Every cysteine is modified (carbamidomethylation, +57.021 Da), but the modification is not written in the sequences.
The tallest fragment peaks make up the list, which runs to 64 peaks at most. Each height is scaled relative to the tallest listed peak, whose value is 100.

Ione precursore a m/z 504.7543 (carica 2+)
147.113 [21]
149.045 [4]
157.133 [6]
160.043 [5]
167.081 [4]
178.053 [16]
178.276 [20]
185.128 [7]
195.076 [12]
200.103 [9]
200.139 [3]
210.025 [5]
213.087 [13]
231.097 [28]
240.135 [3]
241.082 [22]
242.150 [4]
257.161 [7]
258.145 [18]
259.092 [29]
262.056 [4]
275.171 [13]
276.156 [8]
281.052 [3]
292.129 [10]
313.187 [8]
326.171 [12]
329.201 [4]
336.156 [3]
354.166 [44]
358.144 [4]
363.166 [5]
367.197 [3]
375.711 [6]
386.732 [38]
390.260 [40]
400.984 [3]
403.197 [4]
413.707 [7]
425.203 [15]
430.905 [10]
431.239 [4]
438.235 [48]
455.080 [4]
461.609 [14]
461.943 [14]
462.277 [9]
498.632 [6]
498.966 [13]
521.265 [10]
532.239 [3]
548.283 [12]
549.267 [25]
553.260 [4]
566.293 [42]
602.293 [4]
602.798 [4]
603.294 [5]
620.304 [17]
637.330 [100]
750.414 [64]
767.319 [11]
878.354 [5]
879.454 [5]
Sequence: EELAQYQK
Probability correct: 0.99
Alternative assignments: none found
Modified residues: none | Precursor mass error: +1.7 ppm | Share of listed intensity explained: 63% | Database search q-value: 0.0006
Matched peaks: 147.113 (y1), 157.133 (int. LA-CO), 185.128 (int. LA), 200.103 (int. AQ), 231.097 (a2), 241.082 (b2-H2O), 257.161 (y2-H2O), 258.145 (y2-NH3), 259.092 (b2), 275.171 (y2), 292.129 (int. QY), 313.187 (int. LAQ), 354.166 (b3-H2O), 363.166 (int. AQY), 367.197 (y6-NH3 2+), 375.711 (y6 2+), 425.203 (b4-H2O), 438.235 (y3), 548.283 (y4-H2O), 549.267 (y4-NH3), 553.260 (b5-H2O), 566.293 (y4), 620.304 (y5-NH3), 637.330 (y5), 750.414 (y6), 879.454 (y7)

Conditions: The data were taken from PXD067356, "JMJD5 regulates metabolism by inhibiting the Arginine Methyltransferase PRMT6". Organisms in this study: Homo sapiens and Mus musculus. Conditions of this sample: genotype: JMJD5 wild type. Protease: trypsin. MS/MS on Orbitrap Fusion Lumos, fragmentation by HCD.